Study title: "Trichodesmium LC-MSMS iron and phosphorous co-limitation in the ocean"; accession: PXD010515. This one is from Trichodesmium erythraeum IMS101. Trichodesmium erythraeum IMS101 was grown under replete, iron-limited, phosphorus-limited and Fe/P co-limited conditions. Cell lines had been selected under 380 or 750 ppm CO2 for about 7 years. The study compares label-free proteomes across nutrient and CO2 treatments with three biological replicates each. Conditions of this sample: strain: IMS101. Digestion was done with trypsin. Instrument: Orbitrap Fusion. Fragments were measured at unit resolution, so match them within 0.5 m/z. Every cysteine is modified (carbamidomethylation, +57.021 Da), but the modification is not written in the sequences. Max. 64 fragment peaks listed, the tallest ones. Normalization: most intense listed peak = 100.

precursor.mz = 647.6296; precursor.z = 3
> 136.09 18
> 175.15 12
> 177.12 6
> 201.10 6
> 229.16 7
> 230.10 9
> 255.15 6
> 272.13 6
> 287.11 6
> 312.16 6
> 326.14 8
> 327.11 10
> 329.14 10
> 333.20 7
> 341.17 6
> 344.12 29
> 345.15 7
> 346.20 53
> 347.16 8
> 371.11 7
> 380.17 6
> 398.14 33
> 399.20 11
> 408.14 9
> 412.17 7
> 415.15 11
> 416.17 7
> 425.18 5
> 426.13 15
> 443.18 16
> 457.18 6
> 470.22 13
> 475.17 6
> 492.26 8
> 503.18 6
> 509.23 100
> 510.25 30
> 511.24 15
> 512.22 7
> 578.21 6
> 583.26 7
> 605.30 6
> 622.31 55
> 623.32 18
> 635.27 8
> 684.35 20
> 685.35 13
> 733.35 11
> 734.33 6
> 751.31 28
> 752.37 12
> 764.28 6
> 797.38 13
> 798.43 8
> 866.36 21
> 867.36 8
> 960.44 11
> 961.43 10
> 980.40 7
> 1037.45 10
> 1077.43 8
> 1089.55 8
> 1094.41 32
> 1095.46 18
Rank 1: GGNDVISGFGGNDELYGNR (99%)
Modified residues: none
Formula: C81H121N25O31
Precursor mass error: +0.5 ppm
Share of listed intensity explained: 68%
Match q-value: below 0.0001
Observed mass: 1939.867 Da
Residues whose order the peaks leave open: G1-N3, I6-F9, G17-N18
Fragment ions:
136.09 Imm-Y
175.15 y1+
201.10 a3+
229.16 b3+
255.15 y4++
272.13 y2-NH3+
326.14 b4-H2O+
327.11 b4-NH3+
329.14 y3-NH3+
344.12 b4+
346.20 y3+
415.15 a5+ or b9-H2O++
425.18 b5-H2O+
426.13 b5-NH3+
443.18 b5+
492.26 y4-NH3+
509.23 y4+
510.25 y4+ iso1
605.30 y5-NH3+
622.31 y5+
623.32 y5+ iso1
684.35 y13-H2O++
733.35 y6-H2O+
751.31 y6+
752.37 y6+ iso1
866.36 y7+
867.36 y7+ iso1
980.40 y8+
1037.45 y9+
1077.43 y10-NH3+
1094.41 y10+
1095.46 y10+ iso1